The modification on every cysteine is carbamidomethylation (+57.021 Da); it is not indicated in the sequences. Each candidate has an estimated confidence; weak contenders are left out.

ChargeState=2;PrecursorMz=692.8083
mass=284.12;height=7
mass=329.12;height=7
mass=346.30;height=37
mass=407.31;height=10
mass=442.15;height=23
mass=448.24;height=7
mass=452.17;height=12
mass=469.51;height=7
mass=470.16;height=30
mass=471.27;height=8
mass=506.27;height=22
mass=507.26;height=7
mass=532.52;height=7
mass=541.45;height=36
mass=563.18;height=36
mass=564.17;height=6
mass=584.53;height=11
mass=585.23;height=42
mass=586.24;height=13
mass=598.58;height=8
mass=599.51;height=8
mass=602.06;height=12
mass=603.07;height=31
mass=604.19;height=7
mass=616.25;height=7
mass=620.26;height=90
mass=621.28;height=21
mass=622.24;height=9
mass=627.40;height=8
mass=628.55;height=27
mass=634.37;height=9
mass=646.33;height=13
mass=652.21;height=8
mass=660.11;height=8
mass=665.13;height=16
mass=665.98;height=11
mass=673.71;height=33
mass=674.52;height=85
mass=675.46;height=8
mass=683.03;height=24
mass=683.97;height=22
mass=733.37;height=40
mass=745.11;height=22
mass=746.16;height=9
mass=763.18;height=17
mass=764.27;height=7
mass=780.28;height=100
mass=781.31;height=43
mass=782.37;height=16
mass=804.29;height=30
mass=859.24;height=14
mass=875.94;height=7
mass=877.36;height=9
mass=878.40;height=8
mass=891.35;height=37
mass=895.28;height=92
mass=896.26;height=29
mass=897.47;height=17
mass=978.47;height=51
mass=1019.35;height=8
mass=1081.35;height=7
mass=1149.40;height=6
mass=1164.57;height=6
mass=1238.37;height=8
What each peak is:
646.33,y6+
733.37,y7+ +S
804.29,y8+ +A
891.35,y9+ +S
978.47,y10+ +S
1164.57,y12+ +GE
407.31,b4+
652.21,b7+ +SSA
1238.37,b13+
563.18,b6-H2O+
1149.40,b12-H2O+
564.17,b6-H2O+ 13C
Top hit: YGGESSASDEALAK
Match probability: 99%
Could also be: none close
Mods: none
Molecular formula: C57H89N15O25
Theoretical neutral mass: 1383.6154 Da
Matched intensity: 18%
Organism: Oryza sativa

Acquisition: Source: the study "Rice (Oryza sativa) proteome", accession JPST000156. Source organism: Oryza sativa. Conditions of this sample: material: undifferentiated cultured cells; extract: tryptic digest; fraction: IEF fraction 1. Enzymatic digestion was performed using trypsin. Instrument of acquisition: LTQ Orbitrap. Low-resolution MS/MS; allow 0.5 m/z on fragment masses.